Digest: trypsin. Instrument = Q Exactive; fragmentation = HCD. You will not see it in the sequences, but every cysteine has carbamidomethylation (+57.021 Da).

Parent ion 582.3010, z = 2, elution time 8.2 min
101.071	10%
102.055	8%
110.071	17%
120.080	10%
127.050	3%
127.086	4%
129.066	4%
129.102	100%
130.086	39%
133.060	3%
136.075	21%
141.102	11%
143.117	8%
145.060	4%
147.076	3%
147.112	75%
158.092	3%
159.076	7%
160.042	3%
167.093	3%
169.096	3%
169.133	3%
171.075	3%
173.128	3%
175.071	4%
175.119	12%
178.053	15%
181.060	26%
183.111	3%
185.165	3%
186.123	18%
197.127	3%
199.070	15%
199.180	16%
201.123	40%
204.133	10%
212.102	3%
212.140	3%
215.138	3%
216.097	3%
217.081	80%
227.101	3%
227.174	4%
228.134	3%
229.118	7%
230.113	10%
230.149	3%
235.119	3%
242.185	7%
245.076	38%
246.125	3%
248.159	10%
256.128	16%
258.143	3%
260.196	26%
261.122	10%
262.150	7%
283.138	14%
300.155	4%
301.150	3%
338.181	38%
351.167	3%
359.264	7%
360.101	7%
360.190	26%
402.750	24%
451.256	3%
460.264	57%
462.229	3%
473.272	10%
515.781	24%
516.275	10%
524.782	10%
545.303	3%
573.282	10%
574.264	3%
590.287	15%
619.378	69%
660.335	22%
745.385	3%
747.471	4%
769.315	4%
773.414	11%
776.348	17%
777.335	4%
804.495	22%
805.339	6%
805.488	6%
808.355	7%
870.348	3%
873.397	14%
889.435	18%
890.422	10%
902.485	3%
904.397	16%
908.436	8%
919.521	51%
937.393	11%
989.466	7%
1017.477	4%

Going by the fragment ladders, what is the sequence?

Precursor m/z = 582.3010, charge = 2+, neutral mass = 1162.587 Da.

y series read C-terminus first; origin at water plus a proton (19.018):
y1 147.112: +128.094 = K
y2 260.196: +113.084 = L/I
y3 359.264: +99.068 = V
y5 619.378: +260.114 = a gap consistent with L/I + M(+15.99), or P + Y
y6 747.471: +128.093 = K
y7 804.495: +57.024 = G
y8 919.521: +115.026 = possibly D
Last y -> MH+ (whole peptide): 244.07 = a gap consistent with D + E, or M(+15.99) + P

b ladder, starting at 1.007 for a proton, read from the N-terminus:
b2 245.076: +244.069 = a gap consistent with D + E, or M(+15.99) + P
b3 360.101: +115.025 = possibly D
b? 805.339: +445.238 = residues left unassigned
b? 904.397: +99.058 = V
b? 1017.477: +113.080 = L/I
Step from the final b ion to the whole peptide (MH+ - H2O): 128.11 = K

These singly charged ions give only part of the sequence: (244.069 Da)(115.025 Da)GK(260.114 Da)VLK. L = Leu or Ile.

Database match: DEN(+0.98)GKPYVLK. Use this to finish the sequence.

DE weighs 244.070, for the gap of 244.069.
N(+0.98) weighs 115.027, for the gap of 115.025.
PY weighs 260.116, for the gap of 260.114.
Calculated mass 1162.587 Da; observed 1162.587 Da.

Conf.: 0.99
Peak identities:
m/z 147.112: y1
m/z 260.196: y2
m/z 359.264: y3
m/z 619.378: y5
m/z 747.471: y6
m/z 804.495: y7
m/z 402.750: y7++
m/z 919.521: y8
m/z 460.264: y8++
m/z 524.782: y9++
m/z 245.076: b2
m/z 360.101: b3
m/z 805.339: b7
m/z 904.397: b8
m/z 1017.477: b9
m/z 129.102: y1-H2O
m/z 130.086: y1-NH3
m/z 242.185: y2-H2O
m/z 902.485: y8-NH3
m/z 515.781: y9-H2O++
m/z 516.275: y9-NH3++
m/z 217.081: a2
m/z 777.335: a7
m/z 186.123: internal GK
m/z 261.122: internal PY
m/z 301.150: internal N(+0.98)GK
m/z 360.190: internal PYV
m/z 473.272: internal PYVL
m/z 102.055: imm(E)
m/z 136.075: imm(Y)